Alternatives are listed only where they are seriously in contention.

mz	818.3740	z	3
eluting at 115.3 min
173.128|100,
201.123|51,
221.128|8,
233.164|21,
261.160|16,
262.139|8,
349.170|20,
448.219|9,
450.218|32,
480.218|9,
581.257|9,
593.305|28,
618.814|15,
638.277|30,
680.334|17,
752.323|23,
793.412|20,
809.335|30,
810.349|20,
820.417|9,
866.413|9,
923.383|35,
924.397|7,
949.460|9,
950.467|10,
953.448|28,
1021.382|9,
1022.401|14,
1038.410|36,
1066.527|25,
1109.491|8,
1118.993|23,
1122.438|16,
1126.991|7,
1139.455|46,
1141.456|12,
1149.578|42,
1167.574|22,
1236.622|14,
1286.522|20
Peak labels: 262.139 [y2]; 349.170 [y3]; 450.218 [y4]; 581.257 [y5]; 638.277 [y6]; 752.323 [y7]; 809.335 [y8]; 923.383 [y9]; 1038.410 [y10]; 1139.455 [y11]; 1286.522 [y12]; 1126.991 [y20^2+]; 201.123 [b2]; 680.334 [b6]; 793.412 [b7]; 953.448 [b8]; 1066.527 [b9]; 1167.574 [b10]; 1021.382 [y10-17]; 1122.438 [y11-17]; 1149.578 [b10-18]; 173.128 [a2]; 480.218 [INDH internal]
Candidate: TVINDHIC[Carbamidomethyl]LTFTDNGNGMTSDK, almost certain
Calculated monoisotopic mass: 2452.0999 Da; Precursor mass error: +0.1 ppm; Intensity explained: 73%; Protein match: MORC family CW-type zinc finger protein 3 (MORC3, Q14149); Taxon: Homo sapiens; Residues the ladder does not order: T1-V2, I3-H6, D21-K22

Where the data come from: Species: Homo sapiens. The sample: strain: K562; treatment: none (nuclear proteome); extract: nuclear extract, FASP digest; method: label-free, SAX fractionation; fraction: SAX pH 5. The proteins underwent trypsin digestion. Fragmentation = HCD.